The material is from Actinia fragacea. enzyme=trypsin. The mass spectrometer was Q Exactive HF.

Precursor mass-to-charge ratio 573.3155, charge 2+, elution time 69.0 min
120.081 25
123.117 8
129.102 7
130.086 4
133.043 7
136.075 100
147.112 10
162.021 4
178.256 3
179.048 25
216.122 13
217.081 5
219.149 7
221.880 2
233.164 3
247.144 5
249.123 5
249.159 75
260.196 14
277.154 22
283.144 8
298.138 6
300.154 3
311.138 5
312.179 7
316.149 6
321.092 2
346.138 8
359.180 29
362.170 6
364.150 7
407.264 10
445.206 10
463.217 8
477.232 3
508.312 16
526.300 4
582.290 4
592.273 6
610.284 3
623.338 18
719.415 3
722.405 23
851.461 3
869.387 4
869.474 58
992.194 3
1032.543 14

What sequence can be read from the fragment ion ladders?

The neutral mass is 1144.616 Da for the 2+ precursor at m/z 573.3155.

y ions: C-terminus first, starting mass water plus a proton (19.018):
y1 147.112: +128.094 = K
y2 260.196: +113.084 = L/I
y3 407.264: +147.068 = F
y4 508.312: +101.048 = T
y5 623.338: +115.026 = D
y6 722.405: +99.067 = V
y7 869.474: +147.069 = F
y8 1032.543: +163.069 = Y
From the last y ion up to MH+: 113.08 = L/I

The assignment is IYFVDTFLK, and calculation gives its mass as 1144.617 Da. The ladders do not distinguish L from I.

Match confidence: 99%
Peak identities: {"136.08": "imm(Y)", "249.16": "a2", "869.47": "y7", "120.08": "imm(F)", "722.41": "y6", "277.15": "b2", "623.34": "y5", "508.31": "y4", "1032.54": "y8", "260.20": "y2", "147.11": "y1", "407.26": "y3", "463.22": "internal-FVDT", "283.14": "internal-YF-CO", "346.14": "internal-DTF-H2O", "129.10": "y1-H2O", "364.15": "internal-DTF", "219.15": "internal-FV-CO", "316.15": "internal-VDT", "362.17": "internal-FVD", "298.14": "internal-VDT-H2O", "217.08": "internal-DT", "247.14": "internal-FV", "249.12": "internal-TF", "311.14": "internal-YF", "130.09": "y1-NH3", "477.23": "internal-DTFL", "851.46": "y7-H2O"}